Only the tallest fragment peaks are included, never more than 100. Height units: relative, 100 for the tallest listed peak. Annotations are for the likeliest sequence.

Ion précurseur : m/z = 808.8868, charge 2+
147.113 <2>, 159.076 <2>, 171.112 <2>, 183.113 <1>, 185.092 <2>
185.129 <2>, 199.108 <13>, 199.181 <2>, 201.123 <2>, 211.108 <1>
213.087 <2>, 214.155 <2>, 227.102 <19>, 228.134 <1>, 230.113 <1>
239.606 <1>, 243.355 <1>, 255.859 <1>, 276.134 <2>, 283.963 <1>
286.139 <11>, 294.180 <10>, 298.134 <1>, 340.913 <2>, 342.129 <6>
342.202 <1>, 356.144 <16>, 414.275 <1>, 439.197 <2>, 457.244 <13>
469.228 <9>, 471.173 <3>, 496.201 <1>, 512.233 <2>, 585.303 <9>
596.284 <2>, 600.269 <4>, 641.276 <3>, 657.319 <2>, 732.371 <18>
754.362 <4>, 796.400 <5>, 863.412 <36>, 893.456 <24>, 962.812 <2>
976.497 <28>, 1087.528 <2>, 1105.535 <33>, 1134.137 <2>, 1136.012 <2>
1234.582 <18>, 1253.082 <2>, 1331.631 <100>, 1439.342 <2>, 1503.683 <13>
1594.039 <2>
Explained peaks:
ion	m/z
y1	147.113
y2	294.180
y3	457.244
y4	585.303
y5	732.371
y6	863.412
y7	976.497
y8	1105.535
y9	1234.582
y10	1331.631
y12	1503.683
b2	171.112
b3	286.139
b5	512.233
b6	641.276
b7	754.362
y8-H2O	1087.528
y10-H2O^2+	657.319
internal DP-CO	185.092
internal PE-CO	199.108
internal DP	213.087
internal PE	227.102
internal FQ	276.134
internal DPE	342.129
internal PEE	356.144
internal FQY	439.197
internal PEEL	469.228
internal DPEE	471.173
internal PEELM	600.269
Putative IDs:
- LGDPEELMFQYFK - very strong, 99%
Modified residues: none; Formula: C76H109N15O22S; Precursor mass error: -0.1 ppm; Intensity explained: 85%; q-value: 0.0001; Source protein: N-alpha-acetyltransferase 25, NatB auxiliary subunit (Naa25, Q8BWZ3); Measured neutral mass: 1615.759 Da; Order not shown by the fragments: none

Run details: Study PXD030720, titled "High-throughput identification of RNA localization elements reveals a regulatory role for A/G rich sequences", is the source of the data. The sample was obtained from Mus musculus. Sample conditions: material: RNA pull-down eluate from differentiated neuronal cell lysate; extract: desthiobiotinylated RNA affinity purification. The proteins had been digested by trypsin. MS instrument: Q Exactive HF. These are deconvoluted peaks, so an ion of higher charge, the precursor included, can appear at its 1+ m/z.